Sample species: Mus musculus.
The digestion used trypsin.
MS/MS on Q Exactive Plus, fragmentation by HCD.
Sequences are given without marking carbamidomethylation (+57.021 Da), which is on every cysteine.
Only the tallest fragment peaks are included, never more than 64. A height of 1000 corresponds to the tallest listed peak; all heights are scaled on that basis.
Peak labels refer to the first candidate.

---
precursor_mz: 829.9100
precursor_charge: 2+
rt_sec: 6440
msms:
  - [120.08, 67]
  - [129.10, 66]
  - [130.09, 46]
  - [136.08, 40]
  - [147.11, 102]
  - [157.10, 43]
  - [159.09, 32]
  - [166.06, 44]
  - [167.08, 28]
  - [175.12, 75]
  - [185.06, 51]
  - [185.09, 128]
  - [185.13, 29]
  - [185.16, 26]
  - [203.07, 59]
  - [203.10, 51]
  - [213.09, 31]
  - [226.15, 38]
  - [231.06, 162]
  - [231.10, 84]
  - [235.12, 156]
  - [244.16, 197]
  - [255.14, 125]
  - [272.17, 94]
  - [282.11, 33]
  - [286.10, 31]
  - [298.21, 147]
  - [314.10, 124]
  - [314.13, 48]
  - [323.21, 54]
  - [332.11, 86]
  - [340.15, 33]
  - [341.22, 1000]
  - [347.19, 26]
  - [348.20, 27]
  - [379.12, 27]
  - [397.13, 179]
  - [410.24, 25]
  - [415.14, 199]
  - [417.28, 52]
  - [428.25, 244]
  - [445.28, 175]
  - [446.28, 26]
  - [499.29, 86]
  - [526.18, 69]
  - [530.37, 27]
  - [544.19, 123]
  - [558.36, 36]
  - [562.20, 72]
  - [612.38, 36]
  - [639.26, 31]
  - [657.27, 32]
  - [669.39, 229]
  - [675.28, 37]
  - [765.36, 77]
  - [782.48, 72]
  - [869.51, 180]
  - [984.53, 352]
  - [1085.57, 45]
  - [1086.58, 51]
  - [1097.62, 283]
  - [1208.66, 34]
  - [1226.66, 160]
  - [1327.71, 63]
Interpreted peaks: y1 (147.11), y2 (244.16), y3 (341.22), y4 (428.25), y5 (499.29), y7 (669.39), y8 (782.48), y9 (869.51), y10 (984.53), y11 (1097.62), y12 (1226.66), y13 (1327.71), b2 (231.06), b3 (332.11), b5 (562.20), b6 (675.28), y1-H2O (129.10), y1-NH3 (130.09), y2-H2O (226.15), y3-H2O (323.21), y4-H2O (410.24), y12-H2O (1208.66), b3-H2O (314.10), b4-H2O (415.14), b5-H2O (544.19), b6-H2O (657.27), a2 (203.07), internal SP-CO (157.10), internal SP-H2O (167.08), internal SP (185.09), internal LA (185.13), internal TT (203.10), internal TE-H2O (213.09), internal TE (231.10)
Proposed peptide: DDTTELDSLGLASPPK
Confidence: 99%
Molecular formula: C70H115N17O29 | Intensity explained: 71% | Source protein: Predicted gene, 56451 (Gm56451, A0A338P6I9) | Position in protein: 41-56 | Species: Mus musculus | Residues the ladder does not order: G10-L11